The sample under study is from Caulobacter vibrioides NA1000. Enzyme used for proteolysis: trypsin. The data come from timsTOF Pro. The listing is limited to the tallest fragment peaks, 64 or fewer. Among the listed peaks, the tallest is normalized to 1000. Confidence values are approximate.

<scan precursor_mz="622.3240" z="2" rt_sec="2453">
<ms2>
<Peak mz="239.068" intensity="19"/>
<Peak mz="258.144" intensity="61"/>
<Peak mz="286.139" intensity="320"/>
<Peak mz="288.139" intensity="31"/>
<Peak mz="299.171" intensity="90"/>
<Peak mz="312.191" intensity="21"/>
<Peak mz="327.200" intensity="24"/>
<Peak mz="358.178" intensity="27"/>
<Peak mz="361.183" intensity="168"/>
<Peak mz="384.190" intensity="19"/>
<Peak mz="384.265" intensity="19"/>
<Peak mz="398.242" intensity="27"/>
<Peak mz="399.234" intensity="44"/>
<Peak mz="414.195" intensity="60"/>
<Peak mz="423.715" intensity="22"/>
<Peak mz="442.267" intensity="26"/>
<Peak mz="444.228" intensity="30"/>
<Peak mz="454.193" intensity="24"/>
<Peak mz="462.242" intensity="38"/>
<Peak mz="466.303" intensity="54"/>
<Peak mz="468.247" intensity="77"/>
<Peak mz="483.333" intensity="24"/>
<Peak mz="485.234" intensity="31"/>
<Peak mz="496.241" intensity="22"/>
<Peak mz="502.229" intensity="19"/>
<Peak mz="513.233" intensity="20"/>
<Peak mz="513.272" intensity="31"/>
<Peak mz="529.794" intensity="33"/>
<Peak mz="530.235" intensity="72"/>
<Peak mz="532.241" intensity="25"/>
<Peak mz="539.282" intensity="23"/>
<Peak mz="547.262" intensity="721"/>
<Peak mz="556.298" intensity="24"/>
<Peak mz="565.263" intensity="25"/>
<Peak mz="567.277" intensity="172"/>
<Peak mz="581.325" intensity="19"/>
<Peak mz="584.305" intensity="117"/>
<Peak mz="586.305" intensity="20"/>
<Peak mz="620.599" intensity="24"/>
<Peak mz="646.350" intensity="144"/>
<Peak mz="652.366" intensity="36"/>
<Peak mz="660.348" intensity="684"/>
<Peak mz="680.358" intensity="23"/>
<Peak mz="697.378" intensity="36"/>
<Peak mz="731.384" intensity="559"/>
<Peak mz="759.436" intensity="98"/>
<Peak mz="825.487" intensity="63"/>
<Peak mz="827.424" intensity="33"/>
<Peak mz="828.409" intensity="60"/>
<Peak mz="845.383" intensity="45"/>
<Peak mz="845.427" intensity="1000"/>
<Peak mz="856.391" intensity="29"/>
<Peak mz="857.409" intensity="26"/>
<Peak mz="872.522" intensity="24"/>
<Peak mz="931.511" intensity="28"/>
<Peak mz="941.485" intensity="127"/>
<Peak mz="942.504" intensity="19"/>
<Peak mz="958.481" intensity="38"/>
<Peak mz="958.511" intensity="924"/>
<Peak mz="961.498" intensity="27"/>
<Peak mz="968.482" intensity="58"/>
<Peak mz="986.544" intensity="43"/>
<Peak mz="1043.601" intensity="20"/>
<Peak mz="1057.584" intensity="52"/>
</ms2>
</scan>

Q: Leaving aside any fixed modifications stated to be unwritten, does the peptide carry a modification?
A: None to report.

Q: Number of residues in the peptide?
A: It has 11 residues.

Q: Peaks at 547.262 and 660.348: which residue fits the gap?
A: The match is leucine or isoleucine (L/I): gap 113.086, residue mass 113.084.

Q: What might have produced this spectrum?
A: DAVLNALWADR - 0.99

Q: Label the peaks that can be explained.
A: 258.144 (a3), 286.139 (b3), 299.171 (internal-LNA), 327.200 (internal-VLN), 361.183 (y3), 398.242 (internal-AVLN), 496.241 (b5-NH3), 513.272 (b5), 530.235 (y4-NH3), 547.262 (y4), 556.298 (y10-NH3++), 567.277 (b6-NH3), 584.305 (b6), 660.348 (y5), 680.358 (b7-NH3), 731.384 (y6), 827.424 (y7-H2O), 828.409 (y7-NH3), 845.427 (y7), 941.485 (y8-NH3), 958.511 (y8), 1057.584 (y9)

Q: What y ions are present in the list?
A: y3, y4, y5, y6, y7, y8 and y9.

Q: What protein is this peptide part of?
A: Endolytic murein transglycosylase (mltG, A0A0H3C7B6), residues 197 to 207.